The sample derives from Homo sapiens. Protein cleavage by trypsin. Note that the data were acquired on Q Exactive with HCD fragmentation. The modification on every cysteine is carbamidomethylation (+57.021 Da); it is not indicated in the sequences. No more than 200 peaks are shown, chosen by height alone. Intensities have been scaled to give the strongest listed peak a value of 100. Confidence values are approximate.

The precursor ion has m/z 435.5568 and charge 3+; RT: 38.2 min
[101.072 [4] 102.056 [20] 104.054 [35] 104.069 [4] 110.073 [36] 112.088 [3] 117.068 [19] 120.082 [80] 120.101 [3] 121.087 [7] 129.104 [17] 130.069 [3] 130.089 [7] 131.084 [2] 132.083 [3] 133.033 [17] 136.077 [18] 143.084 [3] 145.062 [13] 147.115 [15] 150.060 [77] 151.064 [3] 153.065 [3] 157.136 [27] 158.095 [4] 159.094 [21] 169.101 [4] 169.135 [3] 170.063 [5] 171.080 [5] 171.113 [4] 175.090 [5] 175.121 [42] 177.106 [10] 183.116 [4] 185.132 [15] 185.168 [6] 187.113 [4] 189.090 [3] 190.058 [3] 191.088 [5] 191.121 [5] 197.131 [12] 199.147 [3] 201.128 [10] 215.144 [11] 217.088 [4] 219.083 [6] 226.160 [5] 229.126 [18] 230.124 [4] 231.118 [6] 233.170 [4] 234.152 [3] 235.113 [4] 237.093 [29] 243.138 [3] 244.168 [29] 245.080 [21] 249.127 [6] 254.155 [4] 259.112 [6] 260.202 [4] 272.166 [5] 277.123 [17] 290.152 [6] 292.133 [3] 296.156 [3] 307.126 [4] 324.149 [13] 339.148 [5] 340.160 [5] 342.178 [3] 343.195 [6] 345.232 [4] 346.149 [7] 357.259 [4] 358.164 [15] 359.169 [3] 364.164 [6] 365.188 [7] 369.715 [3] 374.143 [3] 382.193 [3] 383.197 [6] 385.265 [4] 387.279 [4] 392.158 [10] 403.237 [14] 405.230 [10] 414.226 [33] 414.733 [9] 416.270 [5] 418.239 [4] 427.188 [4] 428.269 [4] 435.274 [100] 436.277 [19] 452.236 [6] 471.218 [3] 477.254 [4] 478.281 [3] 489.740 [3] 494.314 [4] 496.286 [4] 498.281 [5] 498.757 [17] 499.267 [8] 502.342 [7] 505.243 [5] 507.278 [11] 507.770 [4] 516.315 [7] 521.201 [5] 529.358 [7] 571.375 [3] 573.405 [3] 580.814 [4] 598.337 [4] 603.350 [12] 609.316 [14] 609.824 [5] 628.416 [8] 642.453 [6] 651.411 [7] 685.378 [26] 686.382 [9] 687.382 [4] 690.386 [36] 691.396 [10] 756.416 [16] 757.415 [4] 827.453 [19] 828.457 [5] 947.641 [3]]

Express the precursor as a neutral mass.
The value is 1303.649 Da, the product of (m/z − 1.00728) and 3.

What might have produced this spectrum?
SGFWHSSLIDR - 99%

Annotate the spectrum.
175.121 (y1), 290.152 (y2), 403.237 (y3), 516.315 (y4), 603.350 (y5), 690.386 (y6), 827.453 (y7), 414.226 (y7++), 609.316 (y10++), 145.062 (b2), 292.133 (b3), 158.095 (y1-NH3), 498.757 (y8-NH3++), 117.068 (a2), 471.218 (int(FWH)), 110.073 (immonium H), 112.088 (immonium R-NH3), 120.082 (immonium F), 159.094 (immonium W), 121.087 (immonium F isotope), 828.457 (y7 isotope)

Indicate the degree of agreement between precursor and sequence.
The m/z calculates to 435.5509, so the error is +13.5 ppm.

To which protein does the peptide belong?
Torsin-1A (TOR1A, O14656), residues 250 to 260.

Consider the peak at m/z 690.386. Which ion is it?
m/z 690.386 represents y6, namely the last 6 residues (SSLIDR), charge 1+.

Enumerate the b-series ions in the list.
b2 and b3.